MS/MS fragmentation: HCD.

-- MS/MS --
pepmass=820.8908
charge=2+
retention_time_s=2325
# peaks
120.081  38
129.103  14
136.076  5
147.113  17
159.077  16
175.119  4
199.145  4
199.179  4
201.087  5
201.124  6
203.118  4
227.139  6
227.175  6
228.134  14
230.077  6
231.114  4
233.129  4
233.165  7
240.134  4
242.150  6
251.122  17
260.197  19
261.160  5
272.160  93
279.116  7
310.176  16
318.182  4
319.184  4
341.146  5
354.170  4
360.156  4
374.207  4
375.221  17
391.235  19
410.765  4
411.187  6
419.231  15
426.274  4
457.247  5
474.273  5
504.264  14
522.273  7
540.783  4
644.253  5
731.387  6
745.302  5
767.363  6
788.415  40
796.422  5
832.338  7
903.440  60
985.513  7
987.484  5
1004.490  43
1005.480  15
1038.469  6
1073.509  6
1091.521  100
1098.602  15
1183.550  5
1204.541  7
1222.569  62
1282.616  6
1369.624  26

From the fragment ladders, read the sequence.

Precursor m/z 820.8908 at 2+ works out to 1639.767 Da neutral mass.

From a start of water plus a proton (19.018), the y ions read from the C-terminal end:
y1 147.113: +128.095 = K
y2 260.197: +113.084 = L/I
y3 375.221: +115.024 = D
y4 504.264: +129.043 = E
y6 731.387: +227.123 = maybe A + R, or L/I + N, or Q + V; order not shown
y7 788.415: +57.028 = G
y8 903.440: +115.025 = a gap consistent with D
y9 1004.490: +101.050 = T
y10 1091.521: +87.031 = S
y11 1222.569: +131.048 = M
y12 1369.624: +147.055 = F
Beyond the last y ion, up to the whole peptide (MH+): 271.15 = a gap, left open

Reading from the N-terminal end, the b series starts at a proton (1.007):
b2 159.077: +158.070 = maybe A + S, or G + T; order not shown
b3 272.160: +113.083 = L/I
b4 419.231: +147.071 = F

The steps fix <gap 158.070>LFMST<gap 115.025>G<gap 227.123>EDLK, where a mass stands for residues that they leave open. L stands for leucine or isoleucine, which have the same mass.

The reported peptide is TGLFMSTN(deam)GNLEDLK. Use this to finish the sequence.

Gap 158.070 -> TG (158.069)
Gap 115.025 -> N(deam) (115.027)
Gap 227.123 -> NL (227.127)
Total: 1639.776 Da calculated, 1639.767 Da from the precursor.

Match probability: 90%
Peaks accounted for:
* 120.081 = imm F
* 129.103 = y1-H2O
* 147.113 = y1
* 159.077 = b2
* 228.134 = internal-NL
* 233.165 = internal-LF-CO
* 251.122 = internal-FM-CO
* 260.197 = y2
* 261.160 = internal-LF
* 272.160 = b3
* 279.116 = internal-FM
* 318.182 = internal-GLF
* 375.221 = y3
* 391.235 = a4
* 419.231 = b4
* 504.264 = y4
* 731.387 = y6
* 788.415 = y7
* 903.440 = y8
* 1004.490 = y9
* 1073.509 = y10-H2O
* 1091.521 = y10
* 1204.541 = y11-H2O
* 1222.569 = y11
* 1369.624 = y12